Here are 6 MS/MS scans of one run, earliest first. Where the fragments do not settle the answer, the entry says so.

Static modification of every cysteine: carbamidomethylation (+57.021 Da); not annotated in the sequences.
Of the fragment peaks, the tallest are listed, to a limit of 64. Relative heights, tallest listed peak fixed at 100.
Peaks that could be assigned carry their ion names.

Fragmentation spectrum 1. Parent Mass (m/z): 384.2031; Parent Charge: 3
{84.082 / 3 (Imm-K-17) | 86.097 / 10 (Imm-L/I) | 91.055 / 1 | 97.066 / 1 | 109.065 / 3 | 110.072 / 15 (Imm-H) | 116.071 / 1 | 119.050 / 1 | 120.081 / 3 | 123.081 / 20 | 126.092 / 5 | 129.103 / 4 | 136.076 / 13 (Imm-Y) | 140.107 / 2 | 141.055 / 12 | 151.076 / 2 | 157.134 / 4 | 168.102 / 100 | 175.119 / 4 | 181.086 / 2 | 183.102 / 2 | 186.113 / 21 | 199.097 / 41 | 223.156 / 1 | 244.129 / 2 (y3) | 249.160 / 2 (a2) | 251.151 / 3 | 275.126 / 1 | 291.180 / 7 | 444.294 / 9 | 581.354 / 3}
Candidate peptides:
#1 YLHHLDKPAG 25%

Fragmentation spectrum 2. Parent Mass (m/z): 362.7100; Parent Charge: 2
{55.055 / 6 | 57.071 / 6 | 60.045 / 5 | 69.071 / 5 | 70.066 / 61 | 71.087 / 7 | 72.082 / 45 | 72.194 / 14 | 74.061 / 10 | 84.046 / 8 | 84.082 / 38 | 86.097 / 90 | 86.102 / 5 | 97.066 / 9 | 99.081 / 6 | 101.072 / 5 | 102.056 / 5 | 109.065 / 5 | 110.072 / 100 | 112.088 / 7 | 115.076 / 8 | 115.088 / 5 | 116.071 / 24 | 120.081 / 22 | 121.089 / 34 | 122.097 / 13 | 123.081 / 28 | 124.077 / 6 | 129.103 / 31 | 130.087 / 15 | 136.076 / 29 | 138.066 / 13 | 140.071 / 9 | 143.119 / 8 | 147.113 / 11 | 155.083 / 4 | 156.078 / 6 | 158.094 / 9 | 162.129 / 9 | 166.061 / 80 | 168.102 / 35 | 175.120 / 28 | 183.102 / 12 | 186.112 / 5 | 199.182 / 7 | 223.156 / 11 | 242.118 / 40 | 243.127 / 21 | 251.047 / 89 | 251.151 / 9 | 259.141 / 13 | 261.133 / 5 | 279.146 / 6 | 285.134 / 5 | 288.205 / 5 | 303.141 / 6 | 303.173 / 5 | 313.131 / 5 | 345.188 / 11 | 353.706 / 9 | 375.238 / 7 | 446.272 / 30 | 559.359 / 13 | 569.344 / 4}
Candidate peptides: no peptide assigned

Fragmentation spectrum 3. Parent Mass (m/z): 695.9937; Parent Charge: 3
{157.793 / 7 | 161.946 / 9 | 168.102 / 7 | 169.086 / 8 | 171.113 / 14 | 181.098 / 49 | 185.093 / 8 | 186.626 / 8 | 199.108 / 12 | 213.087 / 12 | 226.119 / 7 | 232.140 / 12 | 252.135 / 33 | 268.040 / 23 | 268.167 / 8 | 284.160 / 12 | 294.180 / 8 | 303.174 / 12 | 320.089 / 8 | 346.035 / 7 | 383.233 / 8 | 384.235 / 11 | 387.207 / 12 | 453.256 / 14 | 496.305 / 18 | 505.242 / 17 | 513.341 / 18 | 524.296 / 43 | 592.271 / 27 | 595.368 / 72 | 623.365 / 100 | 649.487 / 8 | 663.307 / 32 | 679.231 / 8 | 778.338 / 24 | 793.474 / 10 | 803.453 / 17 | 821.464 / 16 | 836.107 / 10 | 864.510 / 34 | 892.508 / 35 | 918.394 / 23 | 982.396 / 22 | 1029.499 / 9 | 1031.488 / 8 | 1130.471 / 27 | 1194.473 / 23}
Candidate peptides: not identified
Part of the spectrum fits: RAAPGAVPTAPDGM(+15.99)NASGSEGR, charge 3, m/z 695.67; its peaks: y2 232.14, b5 453.26, b6 524.30, y6 592.27, b7 623.37, y7 663.31, b9 821.46

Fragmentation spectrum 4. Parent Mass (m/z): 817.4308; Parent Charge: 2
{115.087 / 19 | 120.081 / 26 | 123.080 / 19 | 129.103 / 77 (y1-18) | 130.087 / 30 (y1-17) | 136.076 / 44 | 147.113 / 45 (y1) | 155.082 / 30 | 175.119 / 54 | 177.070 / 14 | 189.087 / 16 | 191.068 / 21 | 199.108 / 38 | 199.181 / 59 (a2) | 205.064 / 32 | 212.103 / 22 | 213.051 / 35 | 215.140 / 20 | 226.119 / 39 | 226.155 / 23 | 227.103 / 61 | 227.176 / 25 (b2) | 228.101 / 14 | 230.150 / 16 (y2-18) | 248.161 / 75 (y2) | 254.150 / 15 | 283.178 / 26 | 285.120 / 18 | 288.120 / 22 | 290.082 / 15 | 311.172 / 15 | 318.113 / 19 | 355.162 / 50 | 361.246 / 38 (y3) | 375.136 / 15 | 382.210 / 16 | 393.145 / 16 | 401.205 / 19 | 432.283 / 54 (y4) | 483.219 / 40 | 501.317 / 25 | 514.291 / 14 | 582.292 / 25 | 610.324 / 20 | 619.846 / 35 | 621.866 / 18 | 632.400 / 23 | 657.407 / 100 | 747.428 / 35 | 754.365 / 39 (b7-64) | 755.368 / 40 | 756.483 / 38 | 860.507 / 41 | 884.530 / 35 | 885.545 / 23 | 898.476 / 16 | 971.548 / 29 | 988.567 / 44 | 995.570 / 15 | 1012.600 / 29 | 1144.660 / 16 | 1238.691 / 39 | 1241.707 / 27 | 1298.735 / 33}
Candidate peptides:
#1 LIDM(+15.99)DDVVREAITK 65%

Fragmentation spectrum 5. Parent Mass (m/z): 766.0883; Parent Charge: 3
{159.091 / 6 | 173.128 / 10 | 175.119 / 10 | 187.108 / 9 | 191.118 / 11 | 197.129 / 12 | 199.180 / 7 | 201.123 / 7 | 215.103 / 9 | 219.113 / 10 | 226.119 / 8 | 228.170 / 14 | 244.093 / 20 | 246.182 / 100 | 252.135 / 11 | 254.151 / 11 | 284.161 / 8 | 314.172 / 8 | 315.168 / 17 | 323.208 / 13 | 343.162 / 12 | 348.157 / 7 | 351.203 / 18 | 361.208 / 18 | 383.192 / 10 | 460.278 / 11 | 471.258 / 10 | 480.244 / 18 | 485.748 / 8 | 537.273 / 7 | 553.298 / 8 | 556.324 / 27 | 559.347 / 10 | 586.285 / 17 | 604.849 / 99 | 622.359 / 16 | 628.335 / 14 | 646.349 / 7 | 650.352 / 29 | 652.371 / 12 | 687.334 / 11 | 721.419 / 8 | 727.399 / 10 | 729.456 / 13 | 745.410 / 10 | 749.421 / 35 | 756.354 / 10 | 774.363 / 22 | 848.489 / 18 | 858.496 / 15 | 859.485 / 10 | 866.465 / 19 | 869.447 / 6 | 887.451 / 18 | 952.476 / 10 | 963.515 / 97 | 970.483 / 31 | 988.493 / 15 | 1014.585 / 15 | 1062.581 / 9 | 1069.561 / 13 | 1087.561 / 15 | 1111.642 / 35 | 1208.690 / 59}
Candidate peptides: unknown

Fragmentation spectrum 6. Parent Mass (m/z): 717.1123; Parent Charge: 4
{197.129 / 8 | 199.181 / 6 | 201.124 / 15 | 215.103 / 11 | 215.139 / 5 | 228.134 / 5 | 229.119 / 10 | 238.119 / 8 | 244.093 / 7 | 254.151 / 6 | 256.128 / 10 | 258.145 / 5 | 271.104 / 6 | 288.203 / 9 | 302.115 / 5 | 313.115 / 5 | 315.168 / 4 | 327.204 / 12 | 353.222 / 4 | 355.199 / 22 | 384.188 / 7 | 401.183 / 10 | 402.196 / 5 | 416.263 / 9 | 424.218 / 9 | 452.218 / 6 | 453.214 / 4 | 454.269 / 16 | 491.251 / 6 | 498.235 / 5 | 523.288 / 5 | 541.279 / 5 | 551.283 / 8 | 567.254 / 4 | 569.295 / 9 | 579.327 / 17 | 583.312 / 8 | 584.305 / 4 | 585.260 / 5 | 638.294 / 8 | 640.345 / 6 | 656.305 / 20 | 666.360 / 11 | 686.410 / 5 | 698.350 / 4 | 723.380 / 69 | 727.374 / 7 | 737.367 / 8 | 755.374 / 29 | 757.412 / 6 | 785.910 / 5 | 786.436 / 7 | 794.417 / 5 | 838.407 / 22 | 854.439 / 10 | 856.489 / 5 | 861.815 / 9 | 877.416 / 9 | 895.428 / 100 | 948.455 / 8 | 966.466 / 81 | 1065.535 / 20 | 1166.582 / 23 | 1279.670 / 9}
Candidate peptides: unknown

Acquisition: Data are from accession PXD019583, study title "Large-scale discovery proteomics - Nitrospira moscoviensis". Sample organism: Nitrospira moscoviensis. Soluble proteins: bead/sonication lysis, TCA precipitation, urea, DTT/IAM, trypsin, high pH RP fractionation (8 fractions). Membranes: French press, ultracentrifugation, DDM solubilisation, LysC/trypsin/chymotrypsin digests, Oasis HLB. Nano-LC DDA on Q Exactive Plus, duplicate injections. enzyme=trypsin.